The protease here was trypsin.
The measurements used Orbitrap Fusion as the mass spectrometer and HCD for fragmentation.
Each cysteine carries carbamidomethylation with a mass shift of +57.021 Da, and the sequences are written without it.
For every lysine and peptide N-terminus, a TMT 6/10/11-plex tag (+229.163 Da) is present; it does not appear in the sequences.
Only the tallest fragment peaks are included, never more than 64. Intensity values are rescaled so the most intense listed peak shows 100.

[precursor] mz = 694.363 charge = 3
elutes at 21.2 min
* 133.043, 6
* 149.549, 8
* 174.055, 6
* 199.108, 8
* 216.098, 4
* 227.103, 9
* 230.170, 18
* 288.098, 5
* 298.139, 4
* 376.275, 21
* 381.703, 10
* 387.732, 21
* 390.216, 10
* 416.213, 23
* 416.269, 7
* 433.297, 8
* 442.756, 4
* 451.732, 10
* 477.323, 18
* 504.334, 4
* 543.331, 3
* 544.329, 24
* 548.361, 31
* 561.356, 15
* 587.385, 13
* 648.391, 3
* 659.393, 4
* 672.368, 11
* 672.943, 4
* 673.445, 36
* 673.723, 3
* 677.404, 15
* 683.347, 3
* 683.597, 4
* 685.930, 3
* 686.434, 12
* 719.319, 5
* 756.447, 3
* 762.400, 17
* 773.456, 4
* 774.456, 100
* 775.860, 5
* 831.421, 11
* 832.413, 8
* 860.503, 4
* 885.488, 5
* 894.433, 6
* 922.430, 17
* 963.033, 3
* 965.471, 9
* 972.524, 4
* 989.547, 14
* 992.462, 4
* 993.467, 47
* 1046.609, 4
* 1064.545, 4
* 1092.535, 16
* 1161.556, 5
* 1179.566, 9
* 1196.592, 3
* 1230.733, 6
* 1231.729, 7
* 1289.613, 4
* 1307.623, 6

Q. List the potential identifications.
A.
1. SVQW[Dioxidation]CAVSQPEATK, 90%

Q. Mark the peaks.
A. 133.043 [immonium C(cam)], 199.108 [int PE-CO], 216.098 [int SQ], 227.103 [int PE], 230.170 [cleaved tag], 298.139 [int PEA], 376.275 [y1], 387.732 [y5(2+)], 416.269 [b2], 442.756 [y6-H2O(2+)], 477.323 [y2], 544.329 [b3], 548.361 [y3], 659.393 [y4-H2O], 677.404 [y4], 756.447 [y5-H2O], 762.400 [b4], 774.456 [y5], 885.488 [y6-NH3], 894.433 [a5], 922.430 [b5], 965.471 [a6], 972.524 [y7-NH3], 989.547 [y7], 993.467 [b6], 1064.545 [a7], 1092.535 [b7], 1161.556 [b8-H2O], 1179.566 [b8], 1289.613 [b9-H2O], 1307.623 [b9]

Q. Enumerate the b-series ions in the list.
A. b2, b3, b4, b5, b6, b7, b8 and b9.

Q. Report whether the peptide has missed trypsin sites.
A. No.

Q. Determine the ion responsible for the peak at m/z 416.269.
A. It is b2 at m/z 416.269: the first 2 residues (SV), charge 1+.

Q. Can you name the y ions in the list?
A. y1, y2, y3, y4, y5 and y7.